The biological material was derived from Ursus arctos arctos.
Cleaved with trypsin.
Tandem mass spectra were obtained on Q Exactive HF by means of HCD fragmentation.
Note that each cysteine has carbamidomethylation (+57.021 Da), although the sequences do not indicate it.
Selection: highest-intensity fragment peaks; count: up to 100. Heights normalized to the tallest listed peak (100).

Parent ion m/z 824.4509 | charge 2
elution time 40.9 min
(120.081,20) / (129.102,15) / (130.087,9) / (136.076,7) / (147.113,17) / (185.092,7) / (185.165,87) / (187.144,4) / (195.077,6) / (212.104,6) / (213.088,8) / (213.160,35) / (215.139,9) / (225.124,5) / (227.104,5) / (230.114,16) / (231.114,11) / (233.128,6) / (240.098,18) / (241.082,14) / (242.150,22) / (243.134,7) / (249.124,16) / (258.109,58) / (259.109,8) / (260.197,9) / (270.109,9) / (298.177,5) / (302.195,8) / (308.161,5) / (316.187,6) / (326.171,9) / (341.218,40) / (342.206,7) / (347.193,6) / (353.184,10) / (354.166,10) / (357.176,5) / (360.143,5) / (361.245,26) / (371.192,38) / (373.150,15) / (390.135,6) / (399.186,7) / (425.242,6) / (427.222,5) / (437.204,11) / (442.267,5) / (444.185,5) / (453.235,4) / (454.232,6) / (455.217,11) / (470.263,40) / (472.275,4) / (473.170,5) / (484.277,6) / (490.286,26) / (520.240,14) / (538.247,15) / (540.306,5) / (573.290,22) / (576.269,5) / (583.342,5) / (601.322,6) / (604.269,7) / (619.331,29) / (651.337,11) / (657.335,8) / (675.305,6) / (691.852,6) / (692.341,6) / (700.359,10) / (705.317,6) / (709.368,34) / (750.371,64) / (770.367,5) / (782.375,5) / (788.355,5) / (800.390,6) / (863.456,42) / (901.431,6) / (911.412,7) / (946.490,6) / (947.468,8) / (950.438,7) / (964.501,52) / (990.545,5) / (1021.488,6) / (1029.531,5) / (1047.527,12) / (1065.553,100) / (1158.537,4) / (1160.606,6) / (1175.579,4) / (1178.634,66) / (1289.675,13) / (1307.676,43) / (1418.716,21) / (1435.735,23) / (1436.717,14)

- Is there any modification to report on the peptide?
  None to report.

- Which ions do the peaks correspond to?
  {"147.113": "y1+ +K", "260.197": "y2+ +L", "361.245": "y3+ +T", "490.286": "y4+ +E", "619.331": "y5+ +E", "750.371": "y6+ +M", "863.456": "y7+ +L", "964.501": "y8+ +T", "1065.553": "y9+ +T", "1178.634": "y10+ +L", "1307.676": "y11+ +E", "1435.735": "y12+ +Q", "213.160": "b2+ +VI", "341.218": "b3+ +Q", "470.263": "b4+ +E", "583.342": "b5+ +L", "129.102": "y1-H2O+", "130.087": "y1-NH3+", "472.275": "y4-H2O+", "601.322": "y5-H2O+", "946.490": "y8-H2O+", "947.468": "y8-NH3+", "1289.675": "y11-H2O+", "1418.716": "y12-NH3+", "709.368": "y12-H2O++", "453.235": "b4-NH3+", "185.165": "a2+", "442.267": "a4+", "187.144": "internal LT-CO", "215.139": "internal LT", "225.124": "internal EL-H2O", "230.114": "internal QE-CO", "240.098": "internal QE-H2O", "242.150": "internal IQ", "243.134": "internal EL", "258.109": "internal QE", "298.177": "internal LTT-H2O", "316.187": "internal LTT", "353.184": "internal IQE-H2O", "360.143": "internal EET", "371.192": "internal IQE", "390.135": "internal MEE", "484.277": "internal IQEL"}

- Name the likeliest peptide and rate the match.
  * VIQELTTLMEETLK (prob. 0.99)

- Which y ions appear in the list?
  y1, y2, y3, y4, y5, y6, y7, y8, y9, y10, y11 and y12.

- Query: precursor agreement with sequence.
  Theory gives m/z 824.4473; the error is then +4.3 ppm.

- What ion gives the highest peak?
  m/z 1065.553 corresponds to y9+, i.e. the last 9 residues (TTLMEETLK), charge 1+.